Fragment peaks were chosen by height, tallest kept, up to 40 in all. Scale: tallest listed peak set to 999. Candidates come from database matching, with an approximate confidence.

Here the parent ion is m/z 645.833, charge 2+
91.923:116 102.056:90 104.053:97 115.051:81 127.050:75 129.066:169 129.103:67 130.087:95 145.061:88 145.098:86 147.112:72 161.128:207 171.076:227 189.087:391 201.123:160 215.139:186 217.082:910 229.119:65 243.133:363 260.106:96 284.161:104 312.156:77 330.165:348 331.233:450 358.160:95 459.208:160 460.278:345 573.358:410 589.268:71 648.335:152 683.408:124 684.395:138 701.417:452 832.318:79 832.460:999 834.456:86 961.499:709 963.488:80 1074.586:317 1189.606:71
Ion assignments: no ion series assigned
Match: unknown

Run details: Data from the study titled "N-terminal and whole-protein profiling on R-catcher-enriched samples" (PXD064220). The analysed material came from Homo sapiens. Recorded for this sample: material: cell line lysate, R-catcher-enriched proteins; treatment: R-catcher pull-down (N-terminal arginylation binder); extract: whole-protein tryptic digest, high-pH RPLC fractionated; fraction: high-pH fraction 08. The protease here was trypsin. How were the spectra acquired? On Q Exactive, using HCD.